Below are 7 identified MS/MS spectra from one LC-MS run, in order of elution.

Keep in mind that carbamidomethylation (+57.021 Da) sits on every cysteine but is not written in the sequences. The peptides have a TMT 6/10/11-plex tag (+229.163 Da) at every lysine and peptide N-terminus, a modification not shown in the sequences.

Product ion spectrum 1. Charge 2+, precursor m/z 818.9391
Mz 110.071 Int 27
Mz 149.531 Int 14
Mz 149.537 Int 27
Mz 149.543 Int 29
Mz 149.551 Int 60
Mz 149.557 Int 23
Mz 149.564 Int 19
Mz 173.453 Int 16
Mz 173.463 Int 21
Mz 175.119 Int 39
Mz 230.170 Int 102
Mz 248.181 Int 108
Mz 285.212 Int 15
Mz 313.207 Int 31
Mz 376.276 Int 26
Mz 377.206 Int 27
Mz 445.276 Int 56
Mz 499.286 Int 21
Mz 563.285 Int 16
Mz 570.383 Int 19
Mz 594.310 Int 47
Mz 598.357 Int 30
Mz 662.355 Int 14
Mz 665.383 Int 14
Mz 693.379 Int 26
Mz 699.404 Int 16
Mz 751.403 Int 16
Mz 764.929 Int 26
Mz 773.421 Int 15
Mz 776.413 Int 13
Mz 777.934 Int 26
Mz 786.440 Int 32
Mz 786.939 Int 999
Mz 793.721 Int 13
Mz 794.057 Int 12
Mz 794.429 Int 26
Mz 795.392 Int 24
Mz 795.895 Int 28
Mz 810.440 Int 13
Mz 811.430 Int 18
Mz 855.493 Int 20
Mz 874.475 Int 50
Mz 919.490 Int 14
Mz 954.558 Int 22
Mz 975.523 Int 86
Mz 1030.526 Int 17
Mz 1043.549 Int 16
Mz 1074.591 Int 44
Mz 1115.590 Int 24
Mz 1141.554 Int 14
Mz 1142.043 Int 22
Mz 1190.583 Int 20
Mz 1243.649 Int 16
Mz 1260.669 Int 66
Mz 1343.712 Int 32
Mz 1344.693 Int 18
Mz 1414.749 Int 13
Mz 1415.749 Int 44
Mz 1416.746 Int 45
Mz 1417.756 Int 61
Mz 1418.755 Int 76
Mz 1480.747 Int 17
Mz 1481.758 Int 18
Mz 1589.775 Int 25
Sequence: M(ox)WVTGVVTQGASR [probable, 90%]
Matched intensity: 55%
Backbone bonds with an ion: 6 of 12
Peak identities: y1 (175.119), y9 (874.475), y10 (975.523), y11 (1074.591), y12 (1260.669), b1 (377.206), b2 (563.285), b3 (662.355), b6 (919.490), y12-NH3 (1243.649), b2-CH4SO (499.286), b3-CH4SO (598.357), b4-CH4SO (699.404), b6-CH4SO (855.493), b7-CH4SO (954.558), parent-CH4SO++ (786.939), cleaved tag (230.170)

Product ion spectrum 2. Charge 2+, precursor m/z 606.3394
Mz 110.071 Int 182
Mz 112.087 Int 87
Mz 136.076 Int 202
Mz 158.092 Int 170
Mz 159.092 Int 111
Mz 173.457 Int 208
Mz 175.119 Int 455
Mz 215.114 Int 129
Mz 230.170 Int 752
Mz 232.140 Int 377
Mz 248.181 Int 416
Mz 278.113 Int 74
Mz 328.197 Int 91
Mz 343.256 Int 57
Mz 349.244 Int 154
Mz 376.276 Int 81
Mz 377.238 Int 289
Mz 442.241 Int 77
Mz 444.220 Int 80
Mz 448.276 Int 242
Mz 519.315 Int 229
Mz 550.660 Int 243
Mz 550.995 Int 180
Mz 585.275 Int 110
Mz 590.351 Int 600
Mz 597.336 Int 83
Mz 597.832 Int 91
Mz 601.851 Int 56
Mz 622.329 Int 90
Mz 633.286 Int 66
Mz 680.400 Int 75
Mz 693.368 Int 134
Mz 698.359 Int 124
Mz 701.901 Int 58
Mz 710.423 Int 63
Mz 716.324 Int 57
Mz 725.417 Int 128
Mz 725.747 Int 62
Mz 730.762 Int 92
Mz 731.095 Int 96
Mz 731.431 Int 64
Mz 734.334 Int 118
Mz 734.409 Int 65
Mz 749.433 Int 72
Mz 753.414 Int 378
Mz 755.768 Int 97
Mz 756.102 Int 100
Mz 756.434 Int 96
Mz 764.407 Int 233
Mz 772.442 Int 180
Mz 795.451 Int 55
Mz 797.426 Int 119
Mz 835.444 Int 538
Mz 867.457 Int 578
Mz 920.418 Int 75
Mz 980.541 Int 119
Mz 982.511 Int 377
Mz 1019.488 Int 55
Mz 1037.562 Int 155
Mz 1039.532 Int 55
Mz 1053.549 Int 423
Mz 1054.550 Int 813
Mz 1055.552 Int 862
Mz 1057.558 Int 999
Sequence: FAAAYNLGR [confident, 99%]
Matched intensity: 48%
Backbone bonds with an ion: 8 of 8
Peak identities: y1 (175.119), y2 (232.140), y5 (622.329), y6 (693.368), y7 (764.407), y8 (835.444), b1 (377.238), b2 (448.276), b3 (519.315), b4 (590.351), b5 (753.414), b6 (867.457), b7 (980.541), b8 (1037.562), y1-NH3 (158.092), y2-NH3 (215.114), y3-NH3 (328.197), y4-NH3 (442.241), a1 (349.244), a5 (725.417), parent-H2O++ (597.336), parent-NH3++ (597.832), int(YN) (278.113), immonium R-NH3 (112.087), immonium Y (136.076), cleaved tag (230.170)
Probably mixed in: DCGATWVVLGHSER (3+), giving y5 (585.275), b4 (633.286), y6 (698.359), b5 (734.334), y7 (797.426), b6 (920.418), b7 (1019.488)

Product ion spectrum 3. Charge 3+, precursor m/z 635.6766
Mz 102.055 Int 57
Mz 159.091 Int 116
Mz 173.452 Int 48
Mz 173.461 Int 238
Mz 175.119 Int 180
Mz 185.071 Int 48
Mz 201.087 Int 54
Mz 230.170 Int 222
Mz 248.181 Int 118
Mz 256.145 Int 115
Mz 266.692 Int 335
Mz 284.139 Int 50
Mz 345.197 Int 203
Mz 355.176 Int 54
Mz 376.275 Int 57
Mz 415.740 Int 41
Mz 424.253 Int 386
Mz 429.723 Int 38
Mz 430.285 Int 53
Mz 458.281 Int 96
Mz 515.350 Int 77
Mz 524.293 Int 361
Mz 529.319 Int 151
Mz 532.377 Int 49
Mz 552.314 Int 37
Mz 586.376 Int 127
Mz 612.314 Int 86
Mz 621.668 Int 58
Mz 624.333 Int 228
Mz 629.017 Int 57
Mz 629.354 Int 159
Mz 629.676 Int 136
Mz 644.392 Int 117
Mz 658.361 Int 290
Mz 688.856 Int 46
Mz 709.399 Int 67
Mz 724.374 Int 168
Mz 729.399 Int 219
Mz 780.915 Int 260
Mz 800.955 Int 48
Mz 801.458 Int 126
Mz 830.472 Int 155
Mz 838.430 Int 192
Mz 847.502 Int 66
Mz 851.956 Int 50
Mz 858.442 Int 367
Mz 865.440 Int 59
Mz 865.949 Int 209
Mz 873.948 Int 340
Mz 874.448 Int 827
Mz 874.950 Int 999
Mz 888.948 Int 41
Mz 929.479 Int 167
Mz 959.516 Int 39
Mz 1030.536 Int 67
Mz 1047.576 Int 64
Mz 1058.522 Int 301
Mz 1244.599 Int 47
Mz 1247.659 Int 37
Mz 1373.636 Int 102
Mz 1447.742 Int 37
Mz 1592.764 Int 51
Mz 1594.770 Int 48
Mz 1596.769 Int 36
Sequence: DIAEAEAEWEKR [confident, 99%]
Matched intensity: 56%
Backbone bonds with an ion: 11 of 11
Peak identities: y1 (175.119), y2 (532.377), y2++ (266.692), y4 (847.502), y4++ (424.253), y6 (1047.576), y6++ (524.293), y8 (1247.659), y8++ (624.333), y9++ (688.856), y10 (1447.742), y10++ (724.374), y11++ (780.915), b1 (345.197), b2 (458.281), b3 (529.319), b4 (658.361), b5 (729.399), b6 (858.442), b7 (929.479), b8 (1058.522), b9 (1244.599), b10 (1373.636), b11++ (865.949), y2-NH3 (515.350), y3-NH3 (644.392), y4-NH3 (830.472), y4-NH3++ (415.740), y5-NH3 (959.516), a2 (430.285), parent-H2O+++ (629.676), int(AE) (201.087), immonium E (102.055), immonium W (159.091), cleaved tag (230.170)

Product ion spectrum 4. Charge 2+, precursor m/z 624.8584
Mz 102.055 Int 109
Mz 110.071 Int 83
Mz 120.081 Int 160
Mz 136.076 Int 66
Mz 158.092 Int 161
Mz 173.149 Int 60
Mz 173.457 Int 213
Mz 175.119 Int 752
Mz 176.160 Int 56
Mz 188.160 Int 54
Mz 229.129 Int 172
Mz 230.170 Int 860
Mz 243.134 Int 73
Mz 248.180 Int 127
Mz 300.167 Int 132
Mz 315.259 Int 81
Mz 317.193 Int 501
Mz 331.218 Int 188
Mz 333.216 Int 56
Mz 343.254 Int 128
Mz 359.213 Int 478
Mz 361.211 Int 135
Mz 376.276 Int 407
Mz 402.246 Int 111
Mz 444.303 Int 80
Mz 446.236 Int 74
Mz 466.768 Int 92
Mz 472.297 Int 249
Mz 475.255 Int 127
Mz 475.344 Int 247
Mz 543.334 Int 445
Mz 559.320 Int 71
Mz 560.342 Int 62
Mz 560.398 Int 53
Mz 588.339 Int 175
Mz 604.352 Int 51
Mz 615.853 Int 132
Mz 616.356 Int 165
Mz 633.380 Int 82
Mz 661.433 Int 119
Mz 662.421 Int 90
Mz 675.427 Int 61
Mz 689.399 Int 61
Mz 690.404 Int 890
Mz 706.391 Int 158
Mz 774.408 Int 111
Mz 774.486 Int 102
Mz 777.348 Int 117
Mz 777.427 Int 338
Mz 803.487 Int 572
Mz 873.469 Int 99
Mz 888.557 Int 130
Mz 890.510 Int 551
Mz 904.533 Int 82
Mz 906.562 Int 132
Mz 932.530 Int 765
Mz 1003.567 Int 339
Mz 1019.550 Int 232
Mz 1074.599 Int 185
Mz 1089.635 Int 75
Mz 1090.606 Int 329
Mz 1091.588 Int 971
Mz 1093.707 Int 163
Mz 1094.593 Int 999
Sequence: ELAFLEAAR [probable, 90%]
Matched intensity: 58%
Backbone bonds with an ion: 8 of 8
Peak identities: y1 (175.119), y3 (317.193), y4 (446.236), y5 (559.320), y6 (706.391), y7 (777.427), y8 (890.510), b1 (359.213), b2 (472.297), b3 (543.334), b4 (690.404), b5 (803.487), b6 (932.530), b7 (1003.567), b8 (1074.599), y1-NH3 (158.092), y2-NH3 (229.129), y3-NH3 (300.167), a1 (331.218), a2 (444.303), a6 (904.533), parent-H2O++ (615.853), int(LE) (243.134), immonium E (102.055), immonium F (120.081), cleaved tag (230.170), parent-H2O++ M+1 (616.356)

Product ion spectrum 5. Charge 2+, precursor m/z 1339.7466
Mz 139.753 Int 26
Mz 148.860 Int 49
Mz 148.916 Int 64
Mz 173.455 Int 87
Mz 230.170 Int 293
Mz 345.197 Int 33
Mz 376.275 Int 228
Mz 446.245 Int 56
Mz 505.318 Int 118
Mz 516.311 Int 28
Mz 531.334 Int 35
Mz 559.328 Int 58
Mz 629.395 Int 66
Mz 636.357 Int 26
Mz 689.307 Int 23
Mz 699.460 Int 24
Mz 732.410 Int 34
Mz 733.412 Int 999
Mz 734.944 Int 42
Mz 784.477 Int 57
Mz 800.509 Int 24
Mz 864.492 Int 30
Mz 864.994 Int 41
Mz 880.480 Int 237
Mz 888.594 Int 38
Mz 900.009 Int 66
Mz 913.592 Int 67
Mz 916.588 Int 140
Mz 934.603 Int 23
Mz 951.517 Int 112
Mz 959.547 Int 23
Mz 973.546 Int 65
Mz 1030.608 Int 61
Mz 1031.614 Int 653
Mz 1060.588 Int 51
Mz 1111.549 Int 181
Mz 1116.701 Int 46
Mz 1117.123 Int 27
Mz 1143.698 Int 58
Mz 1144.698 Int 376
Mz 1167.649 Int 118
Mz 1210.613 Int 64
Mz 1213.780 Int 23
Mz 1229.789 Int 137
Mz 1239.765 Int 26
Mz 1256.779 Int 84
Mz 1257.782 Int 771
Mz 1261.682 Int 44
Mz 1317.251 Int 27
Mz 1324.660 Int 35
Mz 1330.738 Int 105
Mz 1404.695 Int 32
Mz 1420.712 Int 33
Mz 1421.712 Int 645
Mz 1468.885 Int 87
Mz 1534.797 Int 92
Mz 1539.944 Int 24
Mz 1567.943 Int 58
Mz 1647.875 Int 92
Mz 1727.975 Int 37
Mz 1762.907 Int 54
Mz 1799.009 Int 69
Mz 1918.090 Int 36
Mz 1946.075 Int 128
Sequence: DTIKDLLPNVCAFPMEK [confident, 99%]
Matched intensity: 89%
Backbone bonds with an ion: 16 of 16
Peak identities: y1 (376.275), y2 (505.318), y3 (636.357), y4 (733.412), y5 (880.480), y6 (951.517), y7 (1111.549), y8 (1210.613), y9 (1324.660), y10 (1421.712), y11 (1534.797), y12 (1647.875), y13 (1762.907), y14++ (1060.588), y15++ (1117.123), y16++ (1167.649), b1 (345.197), b2 (446.245), b3 (559.328), b4 (916.588), b5 (1031.614), b6 (1144.698), b7 (1257.782), b9 (1468.885), b9++ (734.944), b10 (1567.943), b10++ (784.477), b11 (1727.975), b11++ (864.492), b12 (1799.009), b12++ (900.009), b13 (1946.075), b13++ (973.546), y10-NH3 (1404.695), b7-H2O (1239.765), a3 (531.334), a4 (888.594), a6 (1116.701), a7 (1229.789), a10 (1539.944), a13 (1918.090), parent-H2O++ (1330.738), int(PNVCAF) (689.307), int(IKDL) (699.460), cleaved tag (230.170), b11++ M+1 (864.994)

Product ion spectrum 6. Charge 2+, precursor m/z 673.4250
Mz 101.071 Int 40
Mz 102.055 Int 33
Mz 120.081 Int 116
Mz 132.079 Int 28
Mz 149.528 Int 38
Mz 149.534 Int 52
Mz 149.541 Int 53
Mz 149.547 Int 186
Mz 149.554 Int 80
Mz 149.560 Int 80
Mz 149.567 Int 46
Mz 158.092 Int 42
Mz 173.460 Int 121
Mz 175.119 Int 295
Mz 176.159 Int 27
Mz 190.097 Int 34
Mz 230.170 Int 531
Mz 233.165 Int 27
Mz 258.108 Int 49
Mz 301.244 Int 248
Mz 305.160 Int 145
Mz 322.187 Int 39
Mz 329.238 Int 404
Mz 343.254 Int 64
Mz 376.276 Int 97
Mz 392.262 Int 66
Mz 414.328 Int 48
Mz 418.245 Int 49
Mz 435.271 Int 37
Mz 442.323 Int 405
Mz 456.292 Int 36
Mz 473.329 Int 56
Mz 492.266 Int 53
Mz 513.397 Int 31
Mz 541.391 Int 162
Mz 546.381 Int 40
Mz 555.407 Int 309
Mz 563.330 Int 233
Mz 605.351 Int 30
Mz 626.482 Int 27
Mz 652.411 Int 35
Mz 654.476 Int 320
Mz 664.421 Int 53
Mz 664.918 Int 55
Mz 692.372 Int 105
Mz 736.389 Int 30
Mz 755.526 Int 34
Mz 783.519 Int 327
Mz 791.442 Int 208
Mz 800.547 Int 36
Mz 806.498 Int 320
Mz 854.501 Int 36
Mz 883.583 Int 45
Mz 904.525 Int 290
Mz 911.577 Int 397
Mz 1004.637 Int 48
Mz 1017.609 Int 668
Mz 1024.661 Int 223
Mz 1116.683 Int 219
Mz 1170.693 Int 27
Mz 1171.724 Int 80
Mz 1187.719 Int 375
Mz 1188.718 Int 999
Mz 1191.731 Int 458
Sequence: VLLVEQLFR [confident, 99%]
Matched intensity: 59%
Backbone bonds with an ion: 8 of 8
Peak identities: y1 (175.119), y2 (322.187), y3 (435.271), y4 (563.330), y5 (692.372), y6 (791.442), y7 (904.525), y8 (1017.609), b1 (329.238), b2 (442.323), b3 (555.407), b4 (654.476), b5 (783.519), b6 (911.577), b7 (1024.661), b8 (1171.724), y1-NH3 (158.092), y2-NH3 (305.160), y3-NH3 (418.245), a1 (301.244), a2 (414.328), a4 (626.482), a5 (755.526), a6 (883.583), parent-H2O++ (664.421), int(EQ) (258.108), immonium Q (101.071), immonium E (102.055), immonium F (120.081), cleaved tag (230.170), parent-H2O++ M+1 (664.918)
Probably mixed in: LVVPYGLK (2+), giving y1 (376.276), b3 (541.391), y3 (546.381), y5 (806.498), y7 (1004.637)

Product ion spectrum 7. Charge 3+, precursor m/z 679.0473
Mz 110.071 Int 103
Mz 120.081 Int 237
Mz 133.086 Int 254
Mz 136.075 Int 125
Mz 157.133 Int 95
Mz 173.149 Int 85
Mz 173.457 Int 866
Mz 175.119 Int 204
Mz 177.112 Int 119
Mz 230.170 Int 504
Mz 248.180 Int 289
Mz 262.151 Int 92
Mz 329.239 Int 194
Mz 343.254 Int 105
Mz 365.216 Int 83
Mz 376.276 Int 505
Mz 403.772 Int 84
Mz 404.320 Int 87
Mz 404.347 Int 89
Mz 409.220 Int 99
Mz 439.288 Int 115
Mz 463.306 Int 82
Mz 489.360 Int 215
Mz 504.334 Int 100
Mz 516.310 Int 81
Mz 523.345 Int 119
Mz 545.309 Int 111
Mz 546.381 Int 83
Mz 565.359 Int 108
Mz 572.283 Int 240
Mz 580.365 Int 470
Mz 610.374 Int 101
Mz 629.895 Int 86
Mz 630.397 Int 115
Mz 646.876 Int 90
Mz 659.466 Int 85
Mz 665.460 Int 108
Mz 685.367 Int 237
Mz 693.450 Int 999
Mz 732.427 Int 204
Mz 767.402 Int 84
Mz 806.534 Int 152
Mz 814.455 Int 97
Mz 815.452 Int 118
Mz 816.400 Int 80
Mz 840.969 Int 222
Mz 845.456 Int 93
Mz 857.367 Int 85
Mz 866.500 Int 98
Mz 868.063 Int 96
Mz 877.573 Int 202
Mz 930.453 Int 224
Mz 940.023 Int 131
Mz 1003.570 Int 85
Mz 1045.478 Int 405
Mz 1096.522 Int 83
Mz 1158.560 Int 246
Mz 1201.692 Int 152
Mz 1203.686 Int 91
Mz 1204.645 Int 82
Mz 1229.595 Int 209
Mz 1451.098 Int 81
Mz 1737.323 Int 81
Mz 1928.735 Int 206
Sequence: VPPGLLALDNMLYFSR [confident, 99%]
Matched intensity: 45%
Backbone bonds with an ion: 14 of 15
Peak identities: y1 (175.119), y2 (262.151), y3 (409.220), y4 (572.283), y5 (685.367), y6 (816.400), y7 (930.453), y8 (1045.478), y9 (1158.560), y10 (1229.595), b1 (329.239), b3 (523.345), b4 (580.365), b5 (693.450), b6 (806.534), b7 (877.573), int(PPGL) (365.216), immonium F (120.081), immonium Y (136.075), cleaved tag (230.170)

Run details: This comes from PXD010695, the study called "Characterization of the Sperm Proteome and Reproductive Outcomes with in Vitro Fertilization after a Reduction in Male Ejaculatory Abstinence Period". The sample originates from Homo sapiens. Sample details: material: sperm from semen; clinical group: normal. The sample was digested using trypsin. The instrument in this experiment was Orbitrap Fusion; ions were fragmented by HCD.